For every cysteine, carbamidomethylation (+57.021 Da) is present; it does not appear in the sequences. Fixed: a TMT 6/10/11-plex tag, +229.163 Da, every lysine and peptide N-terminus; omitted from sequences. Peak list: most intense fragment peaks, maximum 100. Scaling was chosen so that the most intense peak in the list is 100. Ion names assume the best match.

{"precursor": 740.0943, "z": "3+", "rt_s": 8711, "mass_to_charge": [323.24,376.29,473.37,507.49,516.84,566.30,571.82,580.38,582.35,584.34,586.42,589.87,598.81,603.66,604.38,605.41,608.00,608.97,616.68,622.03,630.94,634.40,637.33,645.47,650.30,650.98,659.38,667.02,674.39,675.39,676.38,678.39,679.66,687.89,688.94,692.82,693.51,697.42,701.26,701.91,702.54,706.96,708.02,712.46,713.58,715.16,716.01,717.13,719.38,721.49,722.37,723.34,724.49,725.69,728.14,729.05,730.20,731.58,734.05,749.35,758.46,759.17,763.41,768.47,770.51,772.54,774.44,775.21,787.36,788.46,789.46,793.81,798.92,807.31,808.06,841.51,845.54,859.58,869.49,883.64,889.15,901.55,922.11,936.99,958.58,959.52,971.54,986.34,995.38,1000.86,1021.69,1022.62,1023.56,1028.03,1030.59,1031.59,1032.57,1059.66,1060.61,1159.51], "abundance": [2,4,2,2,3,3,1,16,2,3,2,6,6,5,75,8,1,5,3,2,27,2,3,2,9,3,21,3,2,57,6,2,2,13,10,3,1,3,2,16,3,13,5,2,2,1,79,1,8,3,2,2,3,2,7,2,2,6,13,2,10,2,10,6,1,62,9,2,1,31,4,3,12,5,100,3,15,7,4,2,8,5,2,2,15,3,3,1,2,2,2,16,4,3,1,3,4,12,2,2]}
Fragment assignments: {"376.29": "y1", "604.38": "y3", "675.39": "y4", "901.55": "y6", "958.58": "y7", "1059.66": "y8", "859.58": "b7", "1022.62": "b8", "580.38": "b9++", "630.94": "b10++", "659.38": "b11++", "772.54": "b13++", "808.06": "b14++", "922.11": "b16++", "841.51": "b7-H2O", "650.30": "b11-H2O++", "763.41": "b13-H2O++", "798.92": "b14-H2O++", "706.96": "b12-H2O++ or y11-H2O++", "716.01": "y11++ or b12++", "788.46": "y5 or b6", "734.05": "p-H2O+++", "605.41": "y3 iso1", "676.38": "y4 iso1", "959.52": "y7 iso1", "1023.56": "b8 iso1", "1060.61": "y8 iso1"}
Best match: SLSALSAYHTGLIAPMK, 99%
Modifications: only the fixed ones
Formula: C95[13C]8H170N22[15N]2O27S
Calculated monoisotopic mass: 2217.2597 Da
Error: +0.6 ppm
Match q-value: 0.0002

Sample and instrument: The material is from Homo sapiens. The proteins underwent trypsin digestion. Data were collected with CID fragmentation on Orbitrap Fusion Lumos. MS2 resolution: low (0.5 m/z tolerance).